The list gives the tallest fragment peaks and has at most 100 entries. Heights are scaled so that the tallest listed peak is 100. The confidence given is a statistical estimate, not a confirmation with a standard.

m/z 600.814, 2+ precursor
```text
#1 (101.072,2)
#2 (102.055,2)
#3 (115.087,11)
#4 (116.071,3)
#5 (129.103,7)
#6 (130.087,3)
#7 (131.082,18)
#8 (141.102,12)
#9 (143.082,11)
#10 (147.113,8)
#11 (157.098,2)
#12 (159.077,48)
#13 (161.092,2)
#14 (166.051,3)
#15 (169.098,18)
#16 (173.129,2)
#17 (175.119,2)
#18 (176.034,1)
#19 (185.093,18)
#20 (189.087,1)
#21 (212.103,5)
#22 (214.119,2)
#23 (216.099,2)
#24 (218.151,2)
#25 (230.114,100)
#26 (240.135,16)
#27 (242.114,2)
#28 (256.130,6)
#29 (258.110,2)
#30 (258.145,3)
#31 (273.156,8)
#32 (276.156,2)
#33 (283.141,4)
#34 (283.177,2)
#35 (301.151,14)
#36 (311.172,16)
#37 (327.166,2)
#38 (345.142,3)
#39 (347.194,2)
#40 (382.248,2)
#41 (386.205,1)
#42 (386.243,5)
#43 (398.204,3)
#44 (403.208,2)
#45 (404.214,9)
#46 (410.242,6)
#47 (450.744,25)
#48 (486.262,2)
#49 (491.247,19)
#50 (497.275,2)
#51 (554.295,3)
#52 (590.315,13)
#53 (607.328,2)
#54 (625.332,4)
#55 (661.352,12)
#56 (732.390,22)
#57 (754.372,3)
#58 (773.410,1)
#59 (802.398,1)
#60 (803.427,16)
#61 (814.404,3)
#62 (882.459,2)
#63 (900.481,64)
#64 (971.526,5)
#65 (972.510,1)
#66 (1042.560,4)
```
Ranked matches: {"SAAAPAAAVSGAEK": "high"}
Calculated monoisotopic mass: 1199.6146 Da | Bond coverage: 12 of 13 | Species: Drosophila melanogaster | Cleavage: one end was not made by the enzyme
Peak identities: 102.055 [imm E] | 115.087 [int. AA-CO] | 129.103 [y1-H2O+] | 130.087 [y1-NH3+] | 131.082 [a2+] | 141.102 [int. AP-CO] | 143.082 [int. AA] | 147.113 [y1+] | 159.077 [b2+] | 169.098 [int. AP] | 212.103 [b3-H2O+] | 214.119 [int. AAA] | 216.099 [int. SGA] | 230.114 [b3+] | 240.135 [int. AAP] | 258.110 [int. GAE] | 258.145 [y2-H2O+] | 273.156 [a4+] | 276.156 [y2+] | 283.141 [b4-H2O+] | 301.151 [b4+] | 311.172 [int. AAAP] | 345.142 [int. SGAE] | 347.194 [y3+] | 386.205 [y4-H2O+] | 398.204 [b5+] | 404.214 [y4+] | 410.242 [int. PAAAV] | 450.744 [y10++] | 486.262 [y11++] | 491.247 [y5+] | 497.275 [int. PAAAVS] | 590.315 [y6+] | 661.352 [y7+] | 732.390 [y8+] | 803.427 [y9+] | 900.481 [y10+] | 971.526 [y11+] | 1042.560 [y12+]

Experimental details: In terms of species, the sample is from Drosophila melanogaster. Cleavage enzyme: trypsin. MS/MS on Q Exactive, fragmentation by HCD.